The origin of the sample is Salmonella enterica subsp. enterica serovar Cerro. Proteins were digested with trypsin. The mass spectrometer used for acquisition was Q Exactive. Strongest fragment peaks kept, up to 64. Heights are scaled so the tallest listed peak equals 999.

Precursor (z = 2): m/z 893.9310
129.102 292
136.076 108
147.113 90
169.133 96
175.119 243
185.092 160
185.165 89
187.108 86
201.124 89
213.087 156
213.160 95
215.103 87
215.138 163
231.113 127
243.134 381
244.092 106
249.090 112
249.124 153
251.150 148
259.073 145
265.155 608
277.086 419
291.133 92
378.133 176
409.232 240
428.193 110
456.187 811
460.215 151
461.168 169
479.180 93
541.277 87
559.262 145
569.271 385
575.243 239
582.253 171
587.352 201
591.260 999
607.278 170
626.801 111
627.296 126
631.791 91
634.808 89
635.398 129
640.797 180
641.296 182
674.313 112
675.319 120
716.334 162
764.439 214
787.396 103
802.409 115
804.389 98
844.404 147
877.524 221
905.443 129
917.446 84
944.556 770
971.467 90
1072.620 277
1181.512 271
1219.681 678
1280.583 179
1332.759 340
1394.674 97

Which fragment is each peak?
- 213.087: b2-CH4SO
- 249.090: a2
- 259.073: b2-H2O
- 265.155: y2
- 277.086: b2
- 378.133: b3
- 461.168: b4-H2O
- 479.180: b4
- 575.243: internal PSFQD
- 582.253: b10-H2O(2+)
- 591.260: b10(2+)
- 607.278: b5
- 631.791: b11-H2O(2+)
- 640.797: b11(2+)
- 641.296: b11(2+) 13C
- 674.313: internal PSFQDV
- 1181.512: b10
- 1280.583: b11

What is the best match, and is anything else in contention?
M(ox)ETTKPSFQDVLEFV - 99%

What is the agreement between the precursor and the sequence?
By calculation the m/z is 893.9320, which means an error of -1.2 ppm.

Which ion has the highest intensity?
The ion b10(2+) accounts for m/z 591.260: the first 10 residues (METTKPSFQD), charge 2+.

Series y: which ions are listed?
y2.